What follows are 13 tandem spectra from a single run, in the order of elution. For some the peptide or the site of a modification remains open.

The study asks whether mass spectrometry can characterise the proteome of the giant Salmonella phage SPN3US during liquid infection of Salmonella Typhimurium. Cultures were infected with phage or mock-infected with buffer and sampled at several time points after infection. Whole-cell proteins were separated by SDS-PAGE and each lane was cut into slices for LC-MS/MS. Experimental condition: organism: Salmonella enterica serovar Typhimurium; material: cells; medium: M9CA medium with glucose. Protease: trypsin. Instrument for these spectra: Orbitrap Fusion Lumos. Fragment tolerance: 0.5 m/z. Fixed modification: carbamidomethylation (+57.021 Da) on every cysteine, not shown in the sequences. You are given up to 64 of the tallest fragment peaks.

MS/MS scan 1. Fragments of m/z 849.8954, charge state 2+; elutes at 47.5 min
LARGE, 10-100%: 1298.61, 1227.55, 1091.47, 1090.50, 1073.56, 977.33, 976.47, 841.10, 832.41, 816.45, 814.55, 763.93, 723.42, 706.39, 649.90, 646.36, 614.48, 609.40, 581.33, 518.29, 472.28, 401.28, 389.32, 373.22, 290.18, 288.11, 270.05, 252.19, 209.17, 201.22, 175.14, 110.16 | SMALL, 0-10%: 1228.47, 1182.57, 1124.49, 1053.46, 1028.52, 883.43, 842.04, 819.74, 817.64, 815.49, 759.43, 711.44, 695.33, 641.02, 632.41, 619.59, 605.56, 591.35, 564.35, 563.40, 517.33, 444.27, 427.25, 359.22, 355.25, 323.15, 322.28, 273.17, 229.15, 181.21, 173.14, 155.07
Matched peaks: y1 175.14, y2 290.18, y3 389.32, y4 518.29, y5 646.36, y6 759.43, y7 816.45, y8 976.47, y9 1090.50, y10 1227.55, y10^2+ 614.48, y11 1298.61, y11^2+ 649.90, y13^2+ 763.93, y14^2+ 814.55, b2 173.14, b3 288.11, b4 401.28, b5 472.28, b6 609.40, b7 723.42, b8 883.43, b10 1053.46, y2-NH3 273.17, y9-NH3 1073.56, y11-H2O^2+ 641.02, b2-H2O 155.07, b3-H2O 270.05, b6-H2O 591.35, a4 373.22, a5 444.27, a6 581.33, a7 695.33, y12^2+ or b7-NH3 706.39, prec-H2O^2+ 841.10, imm. H 110.16, y7 M+1 817.64, y8 M+1 977.33, y9 M+1 1091.47, y10 M+1 1228.47
Call: ATDIAHNCGLQQ[Deamidated]VDR [50%]; ATDIAHNCGLQ[Deamidated]QVDR [50%]
The fragments leave the site open.

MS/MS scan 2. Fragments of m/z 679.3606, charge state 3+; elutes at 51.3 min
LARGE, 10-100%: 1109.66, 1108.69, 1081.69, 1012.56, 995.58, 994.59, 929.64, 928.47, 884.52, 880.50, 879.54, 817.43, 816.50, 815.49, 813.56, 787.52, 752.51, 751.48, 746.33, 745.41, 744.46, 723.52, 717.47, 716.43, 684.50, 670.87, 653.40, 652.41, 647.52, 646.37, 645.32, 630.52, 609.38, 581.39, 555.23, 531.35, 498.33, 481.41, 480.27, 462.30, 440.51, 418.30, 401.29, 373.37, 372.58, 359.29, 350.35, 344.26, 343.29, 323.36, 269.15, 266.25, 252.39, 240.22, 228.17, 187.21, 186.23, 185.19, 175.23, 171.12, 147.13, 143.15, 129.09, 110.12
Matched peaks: y1 147.13, y3 343.29, y4 480.27, y5 609.38, y8 880.50, y9 994.59, y10 1108.69, y10^2+ 555.23, b3 418.30, b4 531.35, b4^2+ 266.25, b5 645.32, b5^2+ 323.36, b6 744.46, b7 815.49, b8 928.47, y2-H2O 228.17, y4-H2O 462.30, b3-NH3 401.29, a6 716.43, a1 or y1-H2O 129.09, imm. H 110.12, y9 M+1 995.58
Call: RNM[Oxidation]INVALNNGTLQ[Deamidated]HPVK [50%]; RNM[Oxidation]INVALNN[Deamidated]GTLQHPVK [45%]
The fragments leave the site open.

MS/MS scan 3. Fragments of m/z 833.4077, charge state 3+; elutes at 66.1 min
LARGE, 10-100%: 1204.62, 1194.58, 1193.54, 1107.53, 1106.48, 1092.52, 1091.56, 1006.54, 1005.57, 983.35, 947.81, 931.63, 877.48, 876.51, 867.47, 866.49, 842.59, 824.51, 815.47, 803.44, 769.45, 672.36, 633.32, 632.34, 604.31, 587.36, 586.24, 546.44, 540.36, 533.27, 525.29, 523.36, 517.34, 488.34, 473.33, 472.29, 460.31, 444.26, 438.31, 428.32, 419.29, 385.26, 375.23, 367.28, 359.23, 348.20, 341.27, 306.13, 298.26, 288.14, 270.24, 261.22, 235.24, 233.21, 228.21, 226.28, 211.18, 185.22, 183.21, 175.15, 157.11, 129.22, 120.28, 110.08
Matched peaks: y6 632.34, y7 769.45, y7^2+ 385.26, y8 866.49, y10 1091.56, y10^2+ 546.44, y11 1204.62, y16^2+ 842.59, y18^2+ 947.81, y19^2+ 983.35, b3 306.13, b4 419.29, b5 533.27, b6 604.31, b3-H2O 288.14, imm. H 110.08, imm. F 120.28, y6 M+1 633.32, y8 M+1 867.47, y10 M+1 1092.52
Call: ASM[Oxidation]INAPLSSASFLPQPHPGNCGK at M+1 [90%]
Monoisotopic mass: 2496.1890 Da; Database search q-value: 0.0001

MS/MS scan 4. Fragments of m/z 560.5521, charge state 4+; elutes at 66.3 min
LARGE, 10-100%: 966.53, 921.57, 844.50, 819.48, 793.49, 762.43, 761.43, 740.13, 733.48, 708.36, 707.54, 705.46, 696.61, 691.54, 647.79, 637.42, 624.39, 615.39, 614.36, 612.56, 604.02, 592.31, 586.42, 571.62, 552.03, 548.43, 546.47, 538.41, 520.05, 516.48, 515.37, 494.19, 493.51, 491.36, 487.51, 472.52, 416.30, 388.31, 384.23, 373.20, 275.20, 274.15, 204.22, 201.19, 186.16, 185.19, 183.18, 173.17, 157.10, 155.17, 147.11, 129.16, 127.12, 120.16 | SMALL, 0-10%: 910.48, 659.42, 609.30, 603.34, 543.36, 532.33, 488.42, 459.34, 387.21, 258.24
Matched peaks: y1 147.11, y2 204.22, y3 275.20, y4 388.31, y5 487.51, y6 624.39, y9^2+ 491.36, y11^2+ 548.43, y12^2+ 612.56, y13^2+ 647.79, y14^2+ 691.54, y15^2+ 740.13, b5 515.37, b6 614.36, b7 761.43, y1-H2O 129.16, b12-H2O^2+ 592.31, a4 416.30, a6 586.42, a7 733.48, b5^2+ or y3-NH3 258.24, imm. F 120.16, b6 M+1 615.39, b7 M+1 762.43
Call: KLN[Deamidated]SAVFPSAQGGPLM[Oxidation]HVIAGK [90%]
Monoisotopic mass: 2238.1831 Da; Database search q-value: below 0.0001

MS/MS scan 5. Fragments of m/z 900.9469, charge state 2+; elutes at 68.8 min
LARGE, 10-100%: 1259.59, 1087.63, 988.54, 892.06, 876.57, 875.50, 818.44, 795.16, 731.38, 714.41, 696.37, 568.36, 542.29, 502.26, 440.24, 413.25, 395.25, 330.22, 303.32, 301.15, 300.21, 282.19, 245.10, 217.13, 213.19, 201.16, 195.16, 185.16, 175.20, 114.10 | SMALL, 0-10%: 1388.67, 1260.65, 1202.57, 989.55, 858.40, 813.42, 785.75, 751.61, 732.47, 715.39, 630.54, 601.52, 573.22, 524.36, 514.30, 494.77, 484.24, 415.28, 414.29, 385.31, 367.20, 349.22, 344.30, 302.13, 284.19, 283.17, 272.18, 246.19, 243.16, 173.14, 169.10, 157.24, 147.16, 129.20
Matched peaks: y1 175.20, y2 246.19, y3 303.32, y4 440.24, y5 568.36, y6 731.38, y7 818.44, y8 875.50, y9 988.54, y9^2+ 494.77, y10 1087.63, y11 1202.57, y12 1259.59, y12^2+ 630.54, y13 1388.67, y14^2+ 751.61, y15^2+ 795.16, b2 213.19, b3 300.21, b4 413.25, b5 542.29, b7 714.41, b8 813.42, y1-H2O 157.24, y8-NH3 858.40, b2-H2O 195.16, b3-H2O 282.19, b4-H2O 395.25, b5-H2O 524.36, b7-H2O 696.37, a1 114.10, a2 185.16, a3 272.18, a4 385.31, a5 514.30, prec-H2O^2+ 892.06, b4 M+1 414.29, b7 M+1 715.39, y6 M+1 732.47, y8 M+1 876.57, y9 M+1 989.55, y12 M+1 1260.65
Call: [Acetyl]-VASIEGDVLGSYQHGAR [45%]; [Acetyl]-VASLEGDVLGSYQHGAR [45%]
These differ only by I and L, which have the same mass.

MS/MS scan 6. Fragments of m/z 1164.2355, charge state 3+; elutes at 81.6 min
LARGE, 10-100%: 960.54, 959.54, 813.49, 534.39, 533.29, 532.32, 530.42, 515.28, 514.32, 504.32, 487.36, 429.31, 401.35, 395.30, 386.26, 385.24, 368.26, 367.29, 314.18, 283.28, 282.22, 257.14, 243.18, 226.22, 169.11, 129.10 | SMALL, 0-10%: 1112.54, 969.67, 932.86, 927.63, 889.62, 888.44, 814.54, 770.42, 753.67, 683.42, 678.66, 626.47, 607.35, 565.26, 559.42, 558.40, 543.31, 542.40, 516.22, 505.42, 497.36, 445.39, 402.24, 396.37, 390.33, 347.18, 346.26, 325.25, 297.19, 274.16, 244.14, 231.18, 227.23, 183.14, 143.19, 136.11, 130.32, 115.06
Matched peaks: y3 346.26, y5 607.35, y6 770.42, y9 1112.54, b2 143.19, b3 257.14, b4 385.24, b5 532.32, b8 813.49, b4-H2O 367.29, b5-H2O 514.32, a2 115.06, a5 504.32, y1-H2O or b3^2+ 129.10, imm. Y 136.11, b4 M+1 386.26, b5 M+1 533.29, b8 M+1 814.54
Call: AANKFPAIIYGGSEAPIAIELDHDQVM[Dioxidation]NM[Oxidation]QAK [40%]

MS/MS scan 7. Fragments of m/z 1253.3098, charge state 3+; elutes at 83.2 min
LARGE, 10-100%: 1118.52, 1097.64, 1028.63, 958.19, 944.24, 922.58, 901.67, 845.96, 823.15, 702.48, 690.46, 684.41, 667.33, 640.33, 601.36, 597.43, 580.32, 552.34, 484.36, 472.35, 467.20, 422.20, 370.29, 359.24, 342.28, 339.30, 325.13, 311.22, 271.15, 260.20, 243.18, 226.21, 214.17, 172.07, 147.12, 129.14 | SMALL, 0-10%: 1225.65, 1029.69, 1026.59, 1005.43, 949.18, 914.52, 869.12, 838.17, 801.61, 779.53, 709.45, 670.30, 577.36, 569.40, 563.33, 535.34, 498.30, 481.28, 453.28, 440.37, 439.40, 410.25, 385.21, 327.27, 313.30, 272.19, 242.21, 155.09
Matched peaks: y1 147.12, y2 260.20, y3 359.24, y4 472.35, y5 601.36, y6 702.48, y9 1028.63, y17^2+ 922.58, b2 172.07, b3 271.15, b4 370.29, b5 484.36, b6 597.43, b7 684.41, b12 1225.65, b17^2+ 901.67, b18^2+ 958.19, y1-H2O 129.14, y2-H2O 242.21, y8-NH3 914.52, b2-NH3 155.09, b5-NH3 467.20, b6-NH3 580.32, b7-NH3 667.33, b8-H2O 779.53, b18-H2O^2+ 949.18, a3 or y2-NH3 243.18, y9 M+1 1029.69
Call: GNVVNLSLGFSHPVDHQLP[Oxidation]AGITAECPTQTEIVLK [60%]

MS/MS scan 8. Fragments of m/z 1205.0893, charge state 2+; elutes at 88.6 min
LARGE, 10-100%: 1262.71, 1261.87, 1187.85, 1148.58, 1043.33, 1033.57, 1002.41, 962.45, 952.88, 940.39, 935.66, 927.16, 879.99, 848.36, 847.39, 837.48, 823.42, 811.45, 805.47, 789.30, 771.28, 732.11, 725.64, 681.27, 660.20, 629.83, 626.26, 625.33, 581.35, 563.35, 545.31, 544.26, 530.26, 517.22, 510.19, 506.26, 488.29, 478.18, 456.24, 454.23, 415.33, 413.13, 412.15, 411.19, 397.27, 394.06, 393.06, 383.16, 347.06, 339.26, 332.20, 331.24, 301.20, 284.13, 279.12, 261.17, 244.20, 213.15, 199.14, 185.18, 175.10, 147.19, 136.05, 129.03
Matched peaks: y1 147.19, y3 331.24, y5 581.35, y7 847.39, y8 962.45, y9 1033.57, y11 1261.87, y17^2+ 952.88, b2 279.12, b4 393.06, b5 506.26, b8 789.30, y5-H2O 563.35, b2-H2O 261.17, b5-H2O 488.29, b8-H2O 771.28, y10 or b11 1148.58, b4 M+1 394.06, y7 M+1 848.36, y11 M+1 1262.71
Call: DM[Dioxidation]GGLPDALFVIDADHEHIAIK [90%]
Monoisotopic mass: 2408.1682 Da; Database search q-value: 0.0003

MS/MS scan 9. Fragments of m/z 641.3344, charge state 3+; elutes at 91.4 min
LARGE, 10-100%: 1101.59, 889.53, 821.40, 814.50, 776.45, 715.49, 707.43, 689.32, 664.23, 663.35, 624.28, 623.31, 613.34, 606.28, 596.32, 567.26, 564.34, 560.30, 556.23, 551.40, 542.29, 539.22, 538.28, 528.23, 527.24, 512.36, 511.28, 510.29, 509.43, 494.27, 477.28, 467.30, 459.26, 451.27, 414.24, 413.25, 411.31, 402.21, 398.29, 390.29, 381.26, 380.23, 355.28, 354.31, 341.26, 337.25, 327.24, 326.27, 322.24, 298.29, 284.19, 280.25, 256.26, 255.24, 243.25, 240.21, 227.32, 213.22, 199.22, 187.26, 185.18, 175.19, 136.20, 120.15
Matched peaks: y1 175.19, y2 322.24, y3 451.27, y4 564.34, y5 663.35, y6 776.45, y7 889.53, y9 1101.59, y9^2+ 551.40, b2 227.32, b3 390.29, b4 477.28, b6 707.43, b6^2+ 354.31, b7 821.40, b4-H2O 459.26, b5-H2O 560.30, b6-H2O 689.32, a2 199.22, imm. F 120.15, imm. Y 136.20, y5 M+1 664.23
Call: [Delta:H(2)C(2)]-TVYSTENPDLLVLEFR [85%]
Monoisotopic mass: 1920.9833 Da; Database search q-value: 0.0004

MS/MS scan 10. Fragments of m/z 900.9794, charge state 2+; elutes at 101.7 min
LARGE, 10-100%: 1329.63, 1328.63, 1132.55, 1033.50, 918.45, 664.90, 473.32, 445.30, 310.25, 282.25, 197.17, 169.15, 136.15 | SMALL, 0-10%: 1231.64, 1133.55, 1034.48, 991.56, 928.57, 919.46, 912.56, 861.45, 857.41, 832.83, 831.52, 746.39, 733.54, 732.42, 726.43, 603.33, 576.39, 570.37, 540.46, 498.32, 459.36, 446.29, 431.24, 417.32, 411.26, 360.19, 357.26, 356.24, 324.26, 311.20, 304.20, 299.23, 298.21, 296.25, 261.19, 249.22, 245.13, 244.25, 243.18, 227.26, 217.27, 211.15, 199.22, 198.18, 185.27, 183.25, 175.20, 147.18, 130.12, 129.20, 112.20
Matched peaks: y1 175.20, y2 304.20, y3 417.32, y4 603.33, y5 732.42, y7 918.45, y8 1033.50, y9 1132.55, y10 1231.64, y11 1328.63, y11^2+ 664.90, y12^2+ 746.39, b2 197.17, b3 310.25, b4 473.32, b5 570.37, a1 112.20, a2 169.15, a3 282.25, a4 445.30, imm. Y 136.15, y5 M+1 733.54, y7 M+1 919.46, y8 M+1 1034.48, y9 M+1 1133.55, y11 M+1 1329.63
Call: [Delta:H(2)C(2)]-LGLYPVVDSVEWIER [90%]
Monoisotopic mass: 1799.9458 Da; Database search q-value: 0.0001

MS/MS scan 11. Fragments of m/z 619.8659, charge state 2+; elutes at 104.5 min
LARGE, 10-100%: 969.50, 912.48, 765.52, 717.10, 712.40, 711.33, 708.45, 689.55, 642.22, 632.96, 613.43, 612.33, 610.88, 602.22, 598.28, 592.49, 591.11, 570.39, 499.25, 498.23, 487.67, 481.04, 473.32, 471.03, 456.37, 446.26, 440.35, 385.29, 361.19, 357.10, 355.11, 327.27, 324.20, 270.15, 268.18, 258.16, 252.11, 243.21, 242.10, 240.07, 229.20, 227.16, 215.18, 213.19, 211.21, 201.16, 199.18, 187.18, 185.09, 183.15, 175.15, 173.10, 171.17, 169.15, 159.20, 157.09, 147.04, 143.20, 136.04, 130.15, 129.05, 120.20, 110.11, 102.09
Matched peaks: y1 175.15, y3 385.29, y4 498.23, y6 708.45, y7 765.52, y8 912.48, y9 969.50, b1 157.09, b2 270.15, b3 327.27, b2-H2O 252.11, a1 129.05, a2 242.10, a4 446.26, prec-H2O^2+ 610.88, imm. F 120.20
Call: [Acetyl]-NLGFGPLLPLR [90%]
Monoisotopic mass: 1237.7183 Da; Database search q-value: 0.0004

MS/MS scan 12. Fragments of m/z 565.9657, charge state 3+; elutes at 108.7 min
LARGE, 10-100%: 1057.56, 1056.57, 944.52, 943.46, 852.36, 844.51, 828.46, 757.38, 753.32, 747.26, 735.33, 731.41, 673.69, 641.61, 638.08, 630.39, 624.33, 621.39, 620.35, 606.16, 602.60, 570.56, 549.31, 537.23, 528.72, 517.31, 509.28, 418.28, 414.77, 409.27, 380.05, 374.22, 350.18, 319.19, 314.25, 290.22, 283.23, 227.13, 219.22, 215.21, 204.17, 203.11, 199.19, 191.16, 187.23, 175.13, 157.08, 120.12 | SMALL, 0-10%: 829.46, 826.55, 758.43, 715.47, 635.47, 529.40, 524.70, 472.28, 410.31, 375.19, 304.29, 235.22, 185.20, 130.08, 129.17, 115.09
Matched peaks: y2 204.17, y3 319.19, y4 418.28, y5 517.31, y6 630.39, y7 731.41, y8 844.51, y9 943.46, y9^2+ 472.28, b2 227.13, b3 374.22, b4 537.23, b5 624.33, b6 753.32, b7 852.36, y1-H2O 129.17, y8-H2O 826.55, a2 199.19, a4 509.28, y13^2+ or b6-H2O 735.33, imm. F 120.12, b3 M+1 375.19, y9 M+1 944.52
Call: [Delta:H(2)C(2)]-AEFYSEVLTLVVDGK [70%]; [Delta:H(2)C(2)]-AEFYSEVLTIVVDGK [20%]
These differ only by I and L, which have the same mass.

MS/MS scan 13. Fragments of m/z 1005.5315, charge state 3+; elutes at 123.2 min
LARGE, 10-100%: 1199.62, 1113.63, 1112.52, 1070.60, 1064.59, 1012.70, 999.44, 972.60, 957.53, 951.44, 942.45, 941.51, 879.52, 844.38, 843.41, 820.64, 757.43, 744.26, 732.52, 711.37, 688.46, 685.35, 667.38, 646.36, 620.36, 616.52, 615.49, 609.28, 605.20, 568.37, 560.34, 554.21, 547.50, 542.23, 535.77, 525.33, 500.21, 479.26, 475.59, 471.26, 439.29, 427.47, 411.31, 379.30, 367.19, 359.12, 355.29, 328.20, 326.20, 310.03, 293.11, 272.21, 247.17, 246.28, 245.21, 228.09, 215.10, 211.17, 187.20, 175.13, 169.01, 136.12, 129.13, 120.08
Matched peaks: y1 175.13, y3 359.12, y5 620.36, y6 757.43, y6^2+ 379.30, y7 844.38, y8 957.53, y8^2+ 479.26, y9 1070.60, y9^2+ 535.77, y10 1199.62, y12^2+ 732.52, y16^2+ 951.44, b4^2+ 187.20, b7 744.26, b8 843.41, b9 942.45, b10^2+ 500.21, b11 1112.52, b14^2+ 711.37, b18^2+ 972.60, imm. F 120.08, imm. Y 136.12, b11 M+1 1113.63
Call: IN[Deamidated]GSYHAVVGLPLVETYELLSHFNALR at M+1 [90%]
Monoisotopic mass: 3012.5709 Da